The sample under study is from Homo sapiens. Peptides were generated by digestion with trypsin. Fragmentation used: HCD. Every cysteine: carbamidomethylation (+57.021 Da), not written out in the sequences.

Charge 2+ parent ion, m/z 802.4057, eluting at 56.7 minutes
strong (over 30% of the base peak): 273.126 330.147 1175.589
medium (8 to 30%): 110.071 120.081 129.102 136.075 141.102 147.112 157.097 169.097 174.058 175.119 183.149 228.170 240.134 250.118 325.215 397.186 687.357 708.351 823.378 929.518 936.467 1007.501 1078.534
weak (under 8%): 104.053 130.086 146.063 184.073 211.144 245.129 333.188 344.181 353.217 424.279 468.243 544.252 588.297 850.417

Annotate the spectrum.
175.119: y(1) +R, 333.188: y(3) +TG, 708.351: y(6) +MML, 823.378: y(7) +D, 936.467: y(8) +L, 1007.501: y(9) +A, 1078.534: y(10) +A, 1175.589: y(11) +P, 588.297: y(11)^2, 174.058: b(1) +(ac)-M, 273.126: b(2) +V, 330.147: b(3) +G, 146.063: a(1), 245.129: a(2), 129.102: VG-CO internal, 141.102: PA-CO internal, 157.097: VG internal, 169.097: PA internal, 240.134: PAA internal, 353.217: VGVP internal, 468.243: PAALD internal, 104.053: Imm-M

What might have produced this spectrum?
* (ac)-MVGVPAALDMMLTGR (near certain, 99%)

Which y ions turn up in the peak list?
y1, y3, y6, y7, y8, y9, y10 and y11.

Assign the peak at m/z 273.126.
Identity of m/z 273.126: b(2) - the first 2 residues (MV), charge 1+.

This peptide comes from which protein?
Trifunctional enzyme subunit alpha, mitochondrial (HADHA, P40939), residues 191 to 205.

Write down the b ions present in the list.
b1, b2 and b3.